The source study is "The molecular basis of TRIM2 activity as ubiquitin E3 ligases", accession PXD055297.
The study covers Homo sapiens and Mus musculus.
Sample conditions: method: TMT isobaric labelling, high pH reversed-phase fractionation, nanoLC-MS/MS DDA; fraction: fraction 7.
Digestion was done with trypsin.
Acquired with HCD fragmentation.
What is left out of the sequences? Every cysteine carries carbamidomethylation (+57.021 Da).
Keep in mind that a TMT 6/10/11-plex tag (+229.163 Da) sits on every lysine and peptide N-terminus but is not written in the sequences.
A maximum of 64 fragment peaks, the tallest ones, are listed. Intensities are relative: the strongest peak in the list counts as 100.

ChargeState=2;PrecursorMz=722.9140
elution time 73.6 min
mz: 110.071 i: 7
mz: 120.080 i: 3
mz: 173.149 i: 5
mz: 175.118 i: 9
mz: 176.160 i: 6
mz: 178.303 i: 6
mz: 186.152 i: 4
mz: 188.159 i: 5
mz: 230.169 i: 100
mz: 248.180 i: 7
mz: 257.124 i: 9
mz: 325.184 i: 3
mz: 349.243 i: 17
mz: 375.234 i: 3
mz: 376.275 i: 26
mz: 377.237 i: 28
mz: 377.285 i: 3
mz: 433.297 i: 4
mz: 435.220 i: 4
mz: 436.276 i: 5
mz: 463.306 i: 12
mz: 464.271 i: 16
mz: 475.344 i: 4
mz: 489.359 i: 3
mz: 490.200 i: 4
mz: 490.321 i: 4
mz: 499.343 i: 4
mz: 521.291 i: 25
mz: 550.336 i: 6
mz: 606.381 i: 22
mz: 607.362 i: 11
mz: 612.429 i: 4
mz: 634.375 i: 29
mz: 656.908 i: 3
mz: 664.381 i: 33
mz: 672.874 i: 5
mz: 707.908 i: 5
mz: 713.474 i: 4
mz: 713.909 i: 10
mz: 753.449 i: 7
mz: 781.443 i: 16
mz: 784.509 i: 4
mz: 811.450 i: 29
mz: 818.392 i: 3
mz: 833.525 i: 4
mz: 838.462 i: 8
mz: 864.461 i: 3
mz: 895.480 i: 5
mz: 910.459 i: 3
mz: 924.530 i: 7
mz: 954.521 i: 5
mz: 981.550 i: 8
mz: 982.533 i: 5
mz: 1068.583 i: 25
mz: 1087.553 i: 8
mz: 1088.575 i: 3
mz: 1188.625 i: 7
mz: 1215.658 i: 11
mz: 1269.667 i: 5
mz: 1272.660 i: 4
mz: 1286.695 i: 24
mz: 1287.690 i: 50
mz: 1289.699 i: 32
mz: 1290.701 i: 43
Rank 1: FSGLFGGSSK
Estimated confidence: firm
PTMs: only the fixed ones; Elemental formula: C61[13C]8H107N13[15N]2O18; Neutral mass: 1443.813 Da; Termini: one end was not made by the enzyme
Ion assignments: [(376.275, "y1"), (463.306, "y2"), (550.336, "y3"), (607.362, "y4"), (664.381, "y5"), (811.450, "y6"), (924.530, "y7"), (981.550, "y8"), (1068.583, "y9"), (377.237, "b1"), (464.271, "b2"), (521.291, "b3"), (634.375, "b4"), (781.443, "b5"), (838.462, "b6"), (895.480, "b7"), (349.243, "a1"), (436.276, "a2"), (606.381, "a4"), (753.449, "a5"), (713.909, "precursor-H2O++"), (120.080, "immonium F"), (230.169, "tag ion")]